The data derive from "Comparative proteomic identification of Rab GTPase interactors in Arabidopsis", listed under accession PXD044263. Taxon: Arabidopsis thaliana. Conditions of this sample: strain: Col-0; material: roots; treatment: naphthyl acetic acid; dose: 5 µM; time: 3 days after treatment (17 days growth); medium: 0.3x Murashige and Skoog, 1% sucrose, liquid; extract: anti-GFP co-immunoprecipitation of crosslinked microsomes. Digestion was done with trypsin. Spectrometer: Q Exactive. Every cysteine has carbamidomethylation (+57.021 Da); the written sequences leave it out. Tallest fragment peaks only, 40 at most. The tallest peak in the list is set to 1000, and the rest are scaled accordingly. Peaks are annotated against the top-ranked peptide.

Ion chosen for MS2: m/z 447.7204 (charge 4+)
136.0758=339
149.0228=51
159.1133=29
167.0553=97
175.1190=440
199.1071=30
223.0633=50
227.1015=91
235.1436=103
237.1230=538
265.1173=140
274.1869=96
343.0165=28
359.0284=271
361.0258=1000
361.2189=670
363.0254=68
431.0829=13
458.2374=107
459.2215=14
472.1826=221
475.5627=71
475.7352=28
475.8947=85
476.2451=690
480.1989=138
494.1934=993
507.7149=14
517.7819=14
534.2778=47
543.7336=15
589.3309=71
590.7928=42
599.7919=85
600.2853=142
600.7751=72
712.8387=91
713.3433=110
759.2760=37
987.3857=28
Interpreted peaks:
- y1 +R, 175.1190
- y2 +V, 274.1869
- y3 +S, 361.2189
- y4 +D, 476.2451
- y5 +I, 589.3309
- y9++, 534.2778
- y10++ +M, 599.7919
- y12++ +PE, 712.8387
- b2 +TY, 265.1173
- b8, 987.3857
- y4-H2O, 458.2374
- y4-NH3, 459.2215
- y8-H2O++, 475.7352
- y10-H2O++, 590.7928
- a2, 237.1230
- int. PE-CO, 199.1071
- int. PE, 227.1015
- imm Y, 136.0758
- y12++ isotope, 713.3433
Best candidate: TYVPEMVEVLIDSVR, carrying a potassium ion in place of a proton (+37.956 Da) at an undetermined site (good, 90%)
Measured neutral mass: 1786.852 Da